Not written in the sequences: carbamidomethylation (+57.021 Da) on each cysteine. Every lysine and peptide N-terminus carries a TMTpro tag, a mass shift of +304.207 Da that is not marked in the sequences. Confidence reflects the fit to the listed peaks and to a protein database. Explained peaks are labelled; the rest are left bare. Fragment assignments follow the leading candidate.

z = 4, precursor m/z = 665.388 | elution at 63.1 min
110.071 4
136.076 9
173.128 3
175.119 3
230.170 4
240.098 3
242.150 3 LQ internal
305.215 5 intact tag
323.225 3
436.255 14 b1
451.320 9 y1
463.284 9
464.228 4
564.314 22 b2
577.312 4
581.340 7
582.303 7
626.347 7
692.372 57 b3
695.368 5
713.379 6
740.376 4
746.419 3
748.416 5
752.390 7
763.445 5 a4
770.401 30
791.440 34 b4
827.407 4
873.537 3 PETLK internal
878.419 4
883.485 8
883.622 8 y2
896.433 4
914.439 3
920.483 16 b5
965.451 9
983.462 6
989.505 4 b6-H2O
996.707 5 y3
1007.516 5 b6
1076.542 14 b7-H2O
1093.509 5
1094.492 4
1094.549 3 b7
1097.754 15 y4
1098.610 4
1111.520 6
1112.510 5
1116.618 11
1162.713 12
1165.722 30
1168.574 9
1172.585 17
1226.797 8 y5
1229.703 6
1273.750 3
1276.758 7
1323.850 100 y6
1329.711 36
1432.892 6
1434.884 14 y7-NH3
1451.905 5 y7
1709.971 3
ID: MQQVESSLQPETLKK (99%)
Chemical formula: C98[13C]21H203N23[15N]6O35S | Calculated mass: 2657.5244 Da | Matched intensity: 51% | Bonds covered: 14 of 14 | Measured neutral mass: 2657.523 Da | Order taken from the database: none

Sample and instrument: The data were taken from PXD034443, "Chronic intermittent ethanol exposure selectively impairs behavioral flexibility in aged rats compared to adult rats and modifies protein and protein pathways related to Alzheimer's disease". The origin of the sample is Rattus norvegicus. The digesting enzyme was trypsin. Acquisition was done on Q Exactive HF.